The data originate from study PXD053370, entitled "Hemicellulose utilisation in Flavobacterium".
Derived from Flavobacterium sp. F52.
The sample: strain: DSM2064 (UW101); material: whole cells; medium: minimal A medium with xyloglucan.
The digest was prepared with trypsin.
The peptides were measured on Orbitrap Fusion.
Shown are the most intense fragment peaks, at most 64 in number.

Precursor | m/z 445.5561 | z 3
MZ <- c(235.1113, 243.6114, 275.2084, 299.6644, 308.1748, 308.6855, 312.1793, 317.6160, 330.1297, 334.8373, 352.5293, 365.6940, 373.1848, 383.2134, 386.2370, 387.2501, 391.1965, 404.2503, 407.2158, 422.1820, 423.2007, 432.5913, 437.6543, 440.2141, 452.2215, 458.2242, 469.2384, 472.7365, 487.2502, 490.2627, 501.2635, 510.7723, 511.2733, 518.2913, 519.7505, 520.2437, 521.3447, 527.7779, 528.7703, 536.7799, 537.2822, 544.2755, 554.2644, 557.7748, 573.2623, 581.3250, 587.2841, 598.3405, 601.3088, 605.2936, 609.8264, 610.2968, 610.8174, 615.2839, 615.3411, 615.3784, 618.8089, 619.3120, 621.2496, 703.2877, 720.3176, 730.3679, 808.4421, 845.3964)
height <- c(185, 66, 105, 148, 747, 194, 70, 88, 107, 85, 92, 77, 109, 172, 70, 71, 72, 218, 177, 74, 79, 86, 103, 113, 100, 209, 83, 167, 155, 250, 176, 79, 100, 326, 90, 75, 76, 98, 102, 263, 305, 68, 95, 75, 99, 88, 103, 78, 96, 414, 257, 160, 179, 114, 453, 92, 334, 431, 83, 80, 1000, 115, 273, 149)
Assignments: 275.2084 y2 +KK; 404.2503 y3 +E; 518.2913 y4 +N; 615.3411 y5 +P; 308.1748 y5++; 730.3679 y6 +D; 365.6940 y6++; 845.3964 y7 +D; 423.2007 y7++; 472.7365 y8++ +V; 536.7799 y9++ +K; 407.2158 y10+++ +F; 391.1965 b3 +DFK; 490.2627 b4 +V; 605.2936 b5 +D; 720.3176 b6 +D; 386.2370 y3-H2O; 501.2635 y4-NH3; 299.6644 y5-NH3++; 527.7779 y9-H2O++; 601.3088 y10-H2O++; 373.1848 b3-H2O; 587.2841 b5-H2O; 703.2877 b6-NH3; 235.1113 a2; 330.1297 int(VDD); 458.2242 int(KVDD); 469.2384 int(PNEK); 537.2822 y9++ isotope
Candidate: DFKVDDPNEKK, probability 99%
Modified residues: none
Formula: C58H91N15O21
Calculated mass: 1333.6514 Da
Mass error: -3.7 ppm
Explained intensity: 59%
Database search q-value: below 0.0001
Measured neutral mass: 1333.646 Da
Order not shown by the fragments: none